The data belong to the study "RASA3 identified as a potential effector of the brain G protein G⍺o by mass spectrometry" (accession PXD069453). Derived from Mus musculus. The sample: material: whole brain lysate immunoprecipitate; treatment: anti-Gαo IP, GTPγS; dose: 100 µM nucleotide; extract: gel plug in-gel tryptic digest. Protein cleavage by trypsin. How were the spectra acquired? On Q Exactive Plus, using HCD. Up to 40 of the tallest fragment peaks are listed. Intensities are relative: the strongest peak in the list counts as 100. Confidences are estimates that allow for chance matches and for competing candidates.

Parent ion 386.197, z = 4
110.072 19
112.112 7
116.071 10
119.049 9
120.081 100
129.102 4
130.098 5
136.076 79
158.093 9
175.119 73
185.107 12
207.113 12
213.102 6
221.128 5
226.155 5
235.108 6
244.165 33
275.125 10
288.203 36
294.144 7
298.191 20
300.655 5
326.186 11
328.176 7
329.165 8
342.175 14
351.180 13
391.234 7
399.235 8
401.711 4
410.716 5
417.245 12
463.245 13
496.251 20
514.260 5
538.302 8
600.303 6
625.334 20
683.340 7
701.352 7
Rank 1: IWYHTFYNELR
Estimated probability: 90%
Modified residues: none
Elemental formula: C75H100N18O18
Explained intensity: 53%
Backbone bonds with an ion: 4 of 10
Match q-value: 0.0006
Protein match: Beta-actin-like protein 2 (Actbl2, Q8BFZ3)
Protein positions: 86-96
Order not shown by the fragments: I1-Y3, F6-L10
Interpreted peaks: immonium H = 110.072 | immonium F = 120.081 | immonium Y = 136.076 | y1-NH3 = 158.093 | y1 = 175.119 | b4++ = 300.655 | b5-H2O++ = 342.175 | b5++ = 351.180 | b3 = 463.245 | b4 = 600.303 | b5-H2O = 683.340 | b5 = 701.352